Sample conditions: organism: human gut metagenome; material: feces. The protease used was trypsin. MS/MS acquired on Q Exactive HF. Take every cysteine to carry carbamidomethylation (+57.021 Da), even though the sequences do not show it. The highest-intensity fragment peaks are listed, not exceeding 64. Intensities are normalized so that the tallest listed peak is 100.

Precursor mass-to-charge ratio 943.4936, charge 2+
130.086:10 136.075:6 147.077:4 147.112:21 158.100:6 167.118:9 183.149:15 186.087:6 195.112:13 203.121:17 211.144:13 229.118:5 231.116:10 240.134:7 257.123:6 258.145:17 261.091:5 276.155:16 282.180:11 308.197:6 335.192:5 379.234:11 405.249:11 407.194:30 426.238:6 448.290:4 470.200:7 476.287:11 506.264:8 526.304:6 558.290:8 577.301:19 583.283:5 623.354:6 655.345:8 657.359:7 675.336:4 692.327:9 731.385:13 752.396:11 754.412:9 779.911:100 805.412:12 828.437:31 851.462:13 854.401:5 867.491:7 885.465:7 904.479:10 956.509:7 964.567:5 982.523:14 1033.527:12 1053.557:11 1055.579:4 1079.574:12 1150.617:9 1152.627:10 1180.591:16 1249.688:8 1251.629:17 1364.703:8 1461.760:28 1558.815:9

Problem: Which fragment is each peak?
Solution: 130.086 (y1-NH3), 147.112 (y1), 167.118 (PP-CO internal), 183.149 (PL-CO internal), 195.112 (PP internal), 203.121 (a2), 211.144 (PL internal), 229.118 (EV internal), 231.116 (b2), 258.145 (y2-H2O), 261.091 (ME internal), 276.155 (y2), 282.180 (PLA internal), 308.197 (PPL internal), 379.234 (PPLA internal), 405.249 (PPPL internal), 407.194 (y3), 476.287 (PPPLA internal), 506.264 (y4), 526.304 (PPLAF internal), 558.290 (PLAFE internal), 577.301 (y5), 623.354 (PPPLAF internal), 655.345 (PPLAFE internal), 657.359 (PLAFEV internal), 692.327 (y6), 731.385 (y13++), 779.911 (y14++), 805.412 (y7), 828.437 (y15++), 904.479 (y8), 1033.527 (y9), 1180.591 (y10), 1251.629 (y11), 1364.703 (y12), 1461.760 (y13), 1558.815 (y14)

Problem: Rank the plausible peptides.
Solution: MVPPPLAFEVLDAVMEK, 99%

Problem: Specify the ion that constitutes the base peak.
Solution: The signal at m/z 779.911 corresponds to y14++, namely the last 14 residues (PPLAFEVLDAVMEK), charge 2+.

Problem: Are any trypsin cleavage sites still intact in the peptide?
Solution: The peptide contains none.

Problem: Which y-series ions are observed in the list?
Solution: y1, y2, y3, y4, y5, y6, y7, y8, y9, y10, y11, y12, y13, y14 and y15.

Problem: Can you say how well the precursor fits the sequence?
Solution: Calculation gives m/z 943.4937, hence an error of -0.1 ppm.